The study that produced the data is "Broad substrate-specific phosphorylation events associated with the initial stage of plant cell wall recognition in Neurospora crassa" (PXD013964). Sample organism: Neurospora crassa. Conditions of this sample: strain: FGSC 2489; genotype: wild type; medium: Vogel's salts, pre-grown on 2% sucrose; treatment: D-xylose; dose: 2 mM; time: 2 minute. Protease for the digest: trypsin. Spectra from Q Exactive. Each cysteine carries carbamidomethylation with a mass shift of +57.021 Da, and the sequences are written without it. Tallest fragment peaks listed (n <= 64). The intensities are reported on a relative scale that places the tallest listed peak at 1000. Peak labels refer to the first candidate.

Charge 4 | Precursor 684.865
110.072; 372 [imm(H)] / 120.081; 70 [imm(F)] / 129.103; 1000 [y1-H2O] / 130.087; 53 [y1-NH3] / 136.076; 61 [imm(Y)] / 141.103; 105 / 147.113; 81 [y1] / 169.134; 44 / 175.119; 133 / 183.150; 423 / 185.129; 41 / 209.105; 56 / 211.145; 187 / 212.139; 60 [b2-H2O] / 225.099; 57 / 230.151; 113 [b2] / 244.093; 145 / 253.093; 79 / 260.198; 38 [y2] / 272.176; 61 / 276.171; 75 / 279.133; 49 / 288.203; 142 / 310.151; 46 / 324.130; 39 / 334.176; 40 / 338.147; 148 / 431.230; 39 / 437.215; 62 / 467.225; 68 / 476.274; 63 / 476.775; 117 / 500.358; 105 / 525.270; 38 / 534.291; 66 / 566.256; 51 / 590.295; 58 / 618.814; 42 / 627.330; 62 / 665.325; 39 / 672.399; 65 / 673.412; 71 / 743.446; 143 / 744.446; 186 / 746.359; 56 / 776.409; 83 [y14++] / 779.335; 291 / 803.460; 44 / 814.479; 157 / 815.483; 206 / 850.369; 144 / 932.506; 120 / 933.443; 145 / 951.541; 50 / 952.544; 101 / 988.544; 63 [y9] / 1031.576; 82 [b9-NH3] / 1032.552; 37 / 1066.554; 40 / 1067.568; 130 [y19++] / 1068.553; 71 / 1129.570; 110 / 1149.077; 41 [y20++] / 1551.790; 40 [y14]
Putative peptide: TKPIYGLQFHPEVTHSQNGTQLLK (confidence 0.90)
Protein match: GMP synthase [glutamine-hydrolyzing] (gua-3, Q7S4T9) | Location: 176-199 | Protein's organism: Neurospora crassa | Precursor neutral mass: 2735.431 Da | Order taken from the database: T1-K2, P3-I4, G6-H10, P11-H15, S16-L22